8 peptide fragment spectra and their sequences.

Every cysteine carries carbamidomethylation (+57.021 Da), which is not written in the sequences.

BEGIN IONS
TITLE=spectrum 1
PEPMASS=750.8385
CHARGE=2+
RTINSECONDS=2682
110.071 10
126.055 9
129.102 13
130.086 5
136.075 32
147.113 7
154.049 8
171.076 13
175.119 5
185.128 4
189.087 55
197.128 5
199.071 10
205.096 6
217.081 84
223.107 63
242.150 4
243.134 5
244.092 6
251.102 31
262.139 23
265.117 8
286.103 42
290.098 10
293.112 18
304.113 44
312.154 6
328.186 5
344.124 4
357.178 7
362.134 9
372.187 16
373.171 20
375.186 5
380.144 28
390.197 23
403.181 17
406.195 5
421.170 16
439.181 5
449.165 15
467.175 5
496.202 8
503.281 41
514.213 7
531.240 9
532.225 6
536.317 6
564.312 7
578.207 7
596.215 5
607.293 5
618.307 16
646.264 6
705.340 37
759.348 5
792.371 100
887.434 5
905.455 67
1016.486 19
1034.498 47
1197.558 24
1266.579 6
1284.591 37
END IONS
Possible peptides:
  SESYELSSDLQDK, 99%
Peak identities:
147.113	y1
262.139	y2
390.197	y3
503.281	y4
618.307	y5
705.340	y6
792.371	y7
905.455	y8
1034.498	y9
1197.558	y10
1284.591	y11
217.081	b2
304.113	b3
467.175	b4
596.215	b5
129.102	y1-H2O
130.086	y1-NH3
372.187	y3-H2O
373.171	y3-NH3
1016.486	y9-H2O
1266.579	y11-H2O
199.071	b2-H2O
286.103	b3-H2O
449.165	b4-H2O
578.207	b5-H2O
189.087	a2
439.181	a4
223.107	internal SY-CO
242.150	internal LQ
243.134	internal EL
244.092	internal QD
251.102	internal SY
265.117	internal YE-CO
290.098	internal SSD
293.112	internal YE
357.178	internal DLQ
362.134	internal ESY-H2O
380.144	internal ESY
403.181	internal LSSD
406.195	internal YEL
136.075	imm Y

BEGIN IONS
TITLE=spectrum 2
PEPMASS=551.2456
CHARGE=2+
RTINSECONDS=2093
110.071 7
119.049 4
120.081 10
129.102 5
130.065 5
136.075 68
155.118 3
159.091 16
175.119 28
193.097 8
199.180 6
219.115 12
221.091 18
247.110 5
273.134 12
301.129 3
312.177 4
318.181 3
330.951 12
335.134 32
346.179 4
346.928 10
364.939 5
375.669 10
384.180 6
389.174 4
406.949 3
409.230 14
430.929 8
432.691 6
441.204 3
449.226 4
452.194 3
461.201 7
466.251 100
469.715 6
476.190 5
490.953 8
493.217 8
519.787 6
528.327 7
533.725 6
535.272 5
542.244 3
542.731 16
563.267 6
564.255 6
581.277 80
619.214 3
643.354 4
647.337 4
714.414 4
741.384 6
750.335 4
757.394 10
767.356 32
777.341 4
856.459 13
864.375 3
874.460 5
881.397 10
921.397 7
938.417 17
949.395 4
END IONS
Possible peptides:
  YGNWN[Deamidated]GPHR, 99%
Peak identities:
175.119	y1
312.177	y2
409.230	y3
466.251	y4
581.277	y5
767.356	y6
384.180	y6++
881.397	y7
441.204	y7++
938.417	y8
469.715	y8++
221.091	b2
335.134	b3
449.226	y4-NH3
564.255	y5-NH3
750.335	y6-NH3
375.669	y6-NH3++
864.375	y7-NH3
432.691	y7-NH3++
921.397	y8-NH3
461.201	y8-NH3++
619.214	b5-NH3
193.097	a2
542.244	precursor-H2O++
542.731	precursor-NH3++
273.134	internal NW-CO
301.129	internal NW
110.071	imm H
136.075	imm Y
159.091	imm W

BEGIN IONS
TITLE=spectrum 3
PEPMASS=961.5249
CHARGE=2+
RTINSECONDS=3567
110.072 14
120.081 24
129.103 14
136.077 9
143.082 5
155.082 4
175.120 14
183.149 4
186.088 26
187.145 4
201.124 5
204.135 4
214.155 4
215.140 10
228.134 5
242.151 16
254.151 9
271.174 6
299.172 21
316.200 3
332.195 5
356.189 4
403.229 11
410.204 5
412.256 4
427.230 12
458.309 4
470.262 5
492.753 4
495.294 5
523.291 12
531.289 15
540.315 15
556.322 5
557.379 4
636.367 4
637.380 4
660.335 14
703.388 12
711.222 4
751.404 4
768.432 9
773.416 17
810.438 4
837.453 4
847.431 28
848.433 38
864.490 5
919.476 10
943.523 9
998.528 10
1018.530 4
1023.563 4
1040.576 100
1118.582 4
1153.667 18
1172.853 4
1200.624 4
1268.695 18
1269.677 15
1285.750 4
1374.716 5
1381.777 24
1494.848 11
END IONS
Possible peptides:
  ANIQLLDLPGIIEGAAQGK as its M+1 isotope, 90%
Peak identities:
204.135	y2
332.195	y3
403.229	y4
531.289	y6
660.335	y7
773.416	y8
943.523	y10
1040.576	y11
1153.667	y12
1268.695	y13
1381.777	y14
1494.848	y15
186.088	b2
299.172	b3
427.230	b4
540.315	b5
768.432	b7
129.103	y1-H2O
1023.563	y11-NH3
410.204	b4-NH3
523.291	b5-NH3
636.367	b6-NH3
751.404	b7-NH3
864.490	b8-NH3
271.174	a3
143.082	internal AA
155.082	internal PG
214.155	internal IQ-CO
228.134	internal NI
242.151	internal IQ
470.262	internal QLLD

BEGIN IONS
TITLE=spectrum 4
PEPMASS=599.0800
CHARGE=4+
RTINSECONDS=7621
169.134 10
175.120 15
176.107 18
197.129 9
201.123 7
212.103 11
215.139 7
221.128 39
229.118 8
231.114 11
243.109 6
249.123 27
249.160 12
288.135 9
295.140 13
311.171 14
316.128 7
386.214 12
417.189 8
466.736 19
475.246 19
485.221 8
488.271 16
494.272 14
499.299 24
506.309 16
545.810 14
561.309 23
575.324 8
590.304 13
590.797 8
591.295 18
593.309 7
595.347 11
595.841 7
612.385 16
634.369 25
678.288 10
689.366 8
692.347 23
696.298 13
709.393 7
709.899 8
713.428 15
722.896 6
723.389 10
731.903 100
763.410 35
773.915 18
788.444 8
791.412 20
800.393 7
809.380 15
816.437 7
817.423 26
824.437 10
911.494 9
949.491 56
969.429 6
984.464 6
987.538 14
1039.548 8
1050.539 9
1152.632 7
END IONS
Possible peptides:
  LYQGINQLPNVIQALEKHEGK as its M+1 isotope, 90%
Peak identities:
911.494	y8
1039.548	y9
1152.632	y10
731.903	y13++
488.271	y13+++
788.444	y14++
575.324	b5
689.366	b6
817.423	b7
722.896	y13-H2O++
723.389	y13-NH3++
800.393	b7-NH3
249.160	a2
311.171	internal PNV
Probably co-isolated: EFQQYLPVVMGPLM[Oxidation]K/3 at m/z 599.31, with y5 561.309, y6 692.347, b5 696.298, y7 791.412, b6 809.380, y9 987.538

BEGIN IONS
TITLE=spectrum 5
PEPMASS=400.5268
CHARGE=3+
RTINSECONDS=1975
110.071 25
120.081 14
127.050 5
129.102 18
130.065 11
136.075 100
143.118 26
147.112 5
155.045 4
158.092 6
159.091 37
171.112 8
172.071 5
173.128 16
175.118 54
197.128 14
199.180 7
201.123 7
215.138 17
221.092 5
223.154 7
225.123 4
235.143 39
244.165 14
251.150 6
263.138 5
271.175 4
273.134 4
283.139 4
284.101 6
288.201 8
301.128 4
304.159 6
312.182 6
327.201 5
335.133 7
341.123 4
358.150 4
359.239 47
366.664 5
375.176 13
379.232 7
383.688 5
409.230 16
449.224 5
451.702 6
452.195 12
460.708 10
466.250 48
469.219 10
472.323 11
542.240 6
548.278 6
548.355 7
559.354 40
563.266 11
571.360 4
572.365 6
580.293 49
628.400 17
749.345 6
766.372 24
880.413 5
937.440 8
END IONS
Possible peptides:
  VYGNWNGPHR, 99%
Peak identities:
175.118	y1
409.230	y3
466.250	y4
580.293	y5
766.372	y6
383.688	y6++
880.413	y7
937.440	y8
469.219	y8++
263.138	b2
158.092	y1-NH3
449.224	y4-NH3
563.266	y5-NH3
749.345	y6-NH3
375.176	y6-NH3++
460.708	y8-NH3++
542.240	y9-NH3++
235.143	a2
172.071	internal GN
221.092	internal YG
273.134	internal NW-CO
301.128	internal NW
335.133	internal YGN
358.150	internal GNW
110.071	imm H
136.075	imm Y
159.091	imm W

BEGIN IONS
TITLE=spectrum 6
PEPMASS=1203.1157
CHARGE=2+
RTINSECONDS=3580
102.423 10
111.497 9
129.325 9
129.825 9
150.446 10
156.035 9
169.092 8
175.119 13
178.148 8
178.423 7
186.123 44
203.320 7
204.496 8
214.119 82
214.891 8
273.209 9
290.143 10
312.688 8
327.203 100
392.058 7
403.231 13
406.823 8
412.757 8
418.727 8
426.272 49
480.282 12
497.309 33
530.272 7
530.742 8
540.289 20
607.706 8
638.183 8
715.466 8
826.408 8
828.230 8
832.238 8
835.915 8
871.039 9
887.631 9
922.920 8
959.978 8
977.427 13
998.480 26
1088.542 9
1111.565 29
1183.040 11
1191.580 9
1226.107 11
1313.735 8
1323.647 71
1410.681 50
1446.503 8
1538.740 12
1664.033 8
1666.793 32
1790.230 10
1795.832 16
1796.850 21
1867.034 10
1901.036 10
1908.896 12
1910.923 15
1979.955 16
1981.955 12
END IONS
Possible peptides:
  NVLVALEQQSPDIAQCVHLDR, 99%
Peak identities:
175.119	y1
290.143	y2
403.231	y3
540.289	y4
998.480	y8
1111.565	y9
1323.647	y11
1410.681	y12
1538.740	y13
1666.793	y14
1795.832	y15
1908.896	y16
1979.955	y17
214.119	b2
327.203	b3
426.272	b4
497.309	b5
480.282	b5-NH3
186.123	a2
1796.850	y15 isotope

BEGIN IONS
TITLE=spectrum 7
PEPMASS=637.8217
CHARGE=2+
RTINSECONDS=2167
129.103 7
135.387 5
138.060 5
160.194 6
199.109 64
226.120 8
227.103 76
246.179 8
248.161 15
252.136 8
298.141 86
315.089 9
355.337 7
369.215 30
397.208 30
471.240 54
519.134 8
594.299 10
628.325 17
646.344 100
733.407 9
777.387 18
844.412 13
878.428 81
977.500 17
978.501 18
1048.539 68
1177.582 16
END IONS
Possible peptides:
  PQ[Deamidated]AVTMPATETK, 99%
Peak identities:
248.161	y2
646.344	y6
777.387	y7
878.428	y8
977.500	y9
1048.539	y10
1177.582	y11
227.103	b2
298.141	b3
397.208	b4
129.103	y1-H2O
199.109	a2
369.215	a4
978.501	y9 isotope

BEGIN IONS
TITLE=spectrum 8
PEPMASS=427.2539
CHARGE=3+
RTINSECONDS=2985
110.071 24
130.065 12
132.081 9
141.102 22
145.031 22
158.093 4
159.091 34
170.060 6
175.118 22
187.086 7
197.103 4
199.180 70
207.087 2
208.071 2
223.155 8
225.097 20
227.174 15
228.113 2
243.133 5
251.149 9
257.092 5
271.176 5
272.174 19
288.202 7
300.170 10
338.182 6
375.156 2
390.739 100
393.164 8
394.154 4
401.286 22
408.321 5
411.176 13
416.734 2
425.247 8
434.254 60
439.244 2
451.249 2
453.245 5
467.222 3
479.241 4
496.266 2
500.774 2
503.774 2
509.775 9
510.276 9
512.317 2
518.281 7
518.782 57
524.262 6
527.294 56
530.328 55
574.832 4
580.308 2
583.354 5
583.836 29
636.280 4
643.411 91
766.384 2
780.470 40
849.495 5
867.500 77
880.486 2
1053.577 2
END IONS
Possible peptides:
  ILWSHLELLR, 99%
Peak identities:
175.118	y1
288.202	y2
401.286	y3
530.328	y4
643.411	y5
780.470	y6
390.739	y6++
867.500	y7
434.254	y7++
1053.577	y8
527.294	y8++
583.836	y9++
227.174	b2
158.093	y1-NH3
271.176	y2-NH3
512.317	y4-H2O
849.495	y7-H2O
425.247	y7-H2O++
518.782	y8-NH3++
574.832	y9-H2O++
199.180	a2
197.103	internal SH-CO
207.087	internal SH-H2O
223.155	internal HL-CO
225.097	internal SH
243.133	internal LE
251.149	internal HL
272.174	internal LW-CO
300.170	internal LW
338.182	internal SHL
393.164	internal WSH-H2O
411.176	internal WSH
467.222	internal SHLE
524.262	internal LWSH
110.071	imm H
159.091	imm W

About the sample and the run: The sample is from Homo sapiens. Fragmentation: HCD.